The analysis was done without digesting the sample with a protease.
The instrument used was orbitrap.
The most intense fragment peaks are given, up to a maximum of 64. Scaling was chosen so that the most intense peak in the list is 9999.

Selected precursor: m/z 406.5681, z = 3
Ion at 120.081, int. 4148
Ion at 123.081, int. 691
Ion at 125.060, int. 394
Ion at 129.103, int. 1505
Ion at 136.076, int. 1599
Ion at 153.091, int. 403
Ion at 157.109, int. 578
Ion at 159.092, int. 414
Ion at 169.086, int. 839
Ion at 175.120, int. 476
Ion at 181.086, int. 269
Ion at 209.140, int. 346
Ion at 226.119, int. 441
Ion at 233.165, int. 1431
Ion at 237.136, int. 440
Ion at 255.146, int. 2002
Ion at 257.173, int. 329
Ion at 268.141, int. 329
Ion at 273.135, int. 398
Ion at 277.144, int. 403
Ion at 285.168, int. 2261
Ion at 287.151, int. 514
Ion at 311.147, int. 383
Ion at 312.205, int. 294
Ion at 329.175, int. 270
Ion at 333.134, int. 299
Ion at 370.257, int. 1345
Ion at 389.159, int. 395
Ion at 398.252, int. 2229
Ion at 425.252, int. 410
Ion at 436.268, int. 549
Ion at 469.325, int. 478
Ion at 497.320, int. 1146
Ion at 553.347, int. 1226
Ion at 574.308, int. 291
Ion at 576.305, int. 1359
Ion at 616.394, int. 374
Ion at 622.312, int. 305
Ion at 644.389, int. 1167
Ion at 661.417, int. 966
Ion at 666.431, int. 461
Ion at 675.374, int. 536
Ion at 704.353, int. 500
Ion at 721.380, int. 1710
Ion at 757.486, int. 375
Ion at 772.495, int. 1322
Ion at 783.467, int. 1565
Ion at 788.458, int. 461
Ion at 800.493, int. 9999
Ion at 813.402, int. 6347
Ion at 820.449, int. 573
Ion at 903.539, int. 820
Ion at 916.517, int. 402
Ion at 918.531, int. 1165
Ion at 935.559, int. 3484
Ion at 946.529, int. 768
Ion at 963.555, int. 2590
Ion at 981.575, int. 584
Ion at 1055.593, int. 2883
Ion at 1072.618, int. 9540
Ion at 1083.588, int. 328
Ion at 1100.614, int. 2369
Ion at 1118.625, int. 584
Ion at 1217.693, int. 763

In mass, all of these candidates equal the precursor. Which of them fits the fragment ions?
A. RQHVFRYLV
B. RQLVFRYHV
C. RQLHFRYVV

Which one? B, RQLVFRYHV. Count of matched b and y ions: 2 for A, 11 for B and 4 for C.

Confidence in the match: 99%
What each peak is: 120.08 [imm. F] | 136.08 [imm. Y] | 237.14 [y2-H2O+] | 255.15 [y2+] | 257.17 [a2+] | 268.14 [b2-NH3+] | 285.17 [b2+] | 370.26 [a3+] | 398.25 [b3+] | 469.33 [a4+] | 497.32 [b4+] | 574.31 [y4+] | 616.39 [a5+] | 644.39 [b5+] | 704.35 [y5-NH3+] | 721.38 [y5+] | 772.50 [a6+] | 783.47 [b6-NH3+] | 800.49 [b6+] | 820.45 [y6+] | 935.56 [a7+] | 946.53 [b7-NH3+] | 963.56 [b7+] | 1072.62 [a8+] | 1083.59 [b8-NH3+] | 1100.61 [b8+] | 1217.69 [parent+]